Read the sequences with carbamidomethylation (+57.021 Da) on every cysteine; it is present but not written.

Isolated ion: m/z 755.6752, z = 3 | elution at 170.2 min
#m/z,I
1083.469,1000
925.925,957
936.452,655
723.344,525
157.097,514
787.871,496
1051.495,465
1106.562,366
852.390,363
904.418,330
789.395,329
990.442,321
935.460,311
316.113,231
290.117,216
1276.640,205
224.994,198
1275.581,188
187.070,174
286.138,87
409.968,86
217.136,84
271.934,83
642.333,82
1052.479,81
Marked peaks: 157.10 = b2, 187.07 = int(GE), 286.14 = b3, 316.11 = int(GEE), 642.33 = y6, 723.34 = y13^2+, 787.87 = y14^2+, 789.40 = y7, 852.39 = y15^2+, 904.42 = y8, 925.93 = y16^2+, 990.44 = b9, 1051.50 = y9, 1083.47 = y19^2+, 1275.58 = y11
Leading candidate: VGEEFEEGLSHFDFSAAHTR
Estimated probability: 0.99
Runners-up: nothing close
Modifications: none; Chemical formula: C100H141N27O34; Theoretical neutral mass: 2264.0134 Da; Error: -4.3 ppm; Intensity explained: 73%; Backbone bonds with an ion: 12 of 19; Species: Pseudomonas putida; Neutral mass: 2264.004 Da; Stretches of unproven order: G8-L9, S10-H11, S15-R20

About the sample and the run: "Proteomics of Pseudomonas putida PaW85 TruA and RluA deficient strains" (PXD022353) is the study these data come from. The sample was obtained from Pseudomonas putida KT2440. Protein digestion was performed with trypsin. Run on LTQ Orbitrap XL.